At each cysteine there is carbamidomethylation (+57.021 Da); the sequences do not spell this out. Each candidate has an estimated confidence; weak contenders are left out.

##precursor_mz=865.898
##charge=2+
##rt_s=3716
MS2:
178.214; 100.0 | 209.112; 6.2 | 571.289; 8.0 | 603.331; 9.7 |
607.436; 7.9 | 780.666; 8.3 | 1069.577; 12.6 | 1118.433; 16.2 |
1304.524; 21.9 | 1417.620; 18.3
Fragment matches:
1118.43 → y8
1304.52 → y9 +W
1417.62 → y10 +L
Peptide call: AK[+114.0429]LWACNFCYQR
Conf.: probable, 90%
PTMs: a diglycine remnant of ubiquitin on K2 | Formula: C76H111N23O20S2 | Share of listed intensity explained: 27% | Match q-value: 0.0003 | Protein match: Protein transport protein Sec23A (SEC23A, Q15436) | Position in protein: 80-91 | Taxon: Homo sapiens | Order taken from the database: A1-K2, A5-R12

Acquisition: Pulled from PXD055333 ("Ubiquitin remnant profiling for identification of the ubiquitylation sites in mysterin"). Organism(s): Homo sapiens. Sample conditions: strain: HEK293T; material: cells; genotype: mysterin RING finger mutant (H4014N) overexpression; extract: K-ε-GG ubiquitin remnant peptide enrichment. Cleavage enzyme: trypsin. Tandem mass spectra were obtained on Orbitrap Fusion Lumos by means of HCD fragmentation.